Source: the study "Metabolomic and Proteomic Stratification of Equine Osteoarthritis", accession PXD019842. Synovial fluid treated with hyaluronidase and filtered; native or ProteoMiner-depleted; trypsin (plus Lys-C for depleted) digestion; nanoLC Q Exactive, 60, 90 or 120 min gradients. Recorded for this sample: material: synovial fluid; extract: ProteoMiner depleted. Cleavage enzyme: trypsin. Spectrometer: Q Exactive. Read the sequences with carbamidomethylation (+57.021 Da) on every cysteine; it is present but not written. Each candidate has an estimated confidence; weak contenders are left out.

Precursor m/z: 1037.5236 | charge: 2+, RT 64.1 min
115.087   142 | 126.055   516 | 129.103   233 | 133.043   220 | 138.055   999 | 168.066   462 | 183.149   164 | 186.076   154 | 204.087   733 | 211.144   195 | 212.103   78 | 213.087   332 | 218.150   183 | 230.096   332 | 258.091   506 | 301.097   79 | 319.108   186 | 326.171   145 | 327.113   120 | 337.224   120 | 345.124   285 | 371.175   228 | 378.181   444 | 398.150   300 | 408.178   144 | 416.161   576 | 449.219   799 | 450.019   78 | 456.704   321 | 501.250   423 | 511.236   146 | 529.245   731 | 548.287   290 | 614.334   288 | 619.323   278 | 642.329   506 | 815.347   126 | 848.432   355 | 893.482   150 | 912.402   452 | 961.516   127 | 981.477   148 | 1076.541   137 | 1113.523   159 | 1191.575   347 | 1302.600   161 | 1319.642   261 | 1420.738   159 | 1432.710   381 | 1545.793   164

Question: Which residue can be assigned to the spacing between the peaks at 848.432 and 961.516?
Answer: gap=113.084; residue=leucine or isoleucine (L/I); residue mass=113.084

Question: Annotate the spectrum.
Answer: y2 +AK 218.150 | y3 +C 378.181 | y4 +A 449.219 | y5 +V 548.287 | y6 +A 619.323 | y8 +TQ 848.432 | y9 +I 961.516 | y10 +D 1076.541 | y11 +D 1191.575 | y13 +LQ 1432.710 | y14 +L 1545.793 | b2 +IP 211.144 | b3 +C 371.175 | b5 +SA 529.245 | b6 +L 642.329 | b10 1113.523 | y1-H2O 129.103 | y12-NH3 1302.600 | b5-H2O 511.236 | b9-NH3 981.477 | a2 183.149 | a5 501.250 | a6 614.334 | int(PC-CO) 230.096 | int(PC) 258.091 | int(CSA-H2O) 301.097 | int(CSA) 319.108 | int(PCS-H2O) 327.113 | int(PCS) 345.124 | int(PCSA) 416.161 | immonium C(cam) 133.043

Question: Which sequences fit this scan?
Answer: {"IPCSALLQDDITQAVACAK": "99%"}

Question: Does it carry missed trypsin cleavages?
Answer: Count: 0.